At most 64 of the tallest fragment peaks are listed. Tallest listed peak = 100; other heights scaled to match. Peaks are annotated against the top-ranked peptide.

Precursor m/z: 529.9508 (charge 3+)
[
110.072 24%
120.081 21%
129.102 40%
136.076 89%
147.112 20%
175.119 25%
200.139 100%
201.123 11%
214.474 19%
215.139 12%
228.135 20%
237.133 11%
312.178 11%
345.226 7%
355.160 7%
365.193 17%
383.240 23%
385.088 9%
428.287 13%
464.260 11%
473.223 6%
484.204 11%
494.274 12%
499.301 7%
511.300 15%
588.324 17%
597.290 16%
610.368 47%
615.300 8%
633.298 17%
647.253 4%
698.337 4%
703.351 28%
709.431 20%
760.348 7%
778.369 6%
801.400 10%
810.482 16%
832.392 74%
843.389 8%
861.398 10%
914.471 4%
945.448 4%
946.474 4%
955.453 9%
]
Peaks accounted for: [(136.076, "imm(Y)"), (610.368, "y5"), (129.102, "y1-H2O"), (110.072, "imm(H)"), (383.240, "y3"), (147.112, "y1"), (709.431, "y6"), (365.193, "int. VQH"), (597.290, "b5-H2O"), (810.482, "y7"), (511.300, "y4"), (494.274, "y4-NH3"), (464.260, "int. VVQH"), (484.204, "b4-H2O"), (861.398, "b7-H2O"), (615.300, "b5"), (355.160, "b3-H2O"), (760.348, "b6-H2O"), (778.369, "b6")]
Putative peptide: EDKELYTVVQHVK
Confidence: very strong, 99%
PTMs: none | Bond coverage: 7 of 12 | Protein match: Wings apart-like protein homolog (Wapl, Q65Z40) | Species: Mus musculus | Observed mass: 1586.831 Da | Order taken from the database: E1-L5, H11-V12

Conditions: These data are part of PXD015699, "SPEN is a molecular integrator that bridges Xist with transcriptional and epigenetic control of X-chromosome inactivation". The sample originates from Mus musculus. Conditions of this sample: material: nuclear extract; extract: GFP-trap immunoprecipitate. Cleavage enzyme: trypsin. Instrument and fragmentation method: Q Exactive HF-X, HCD.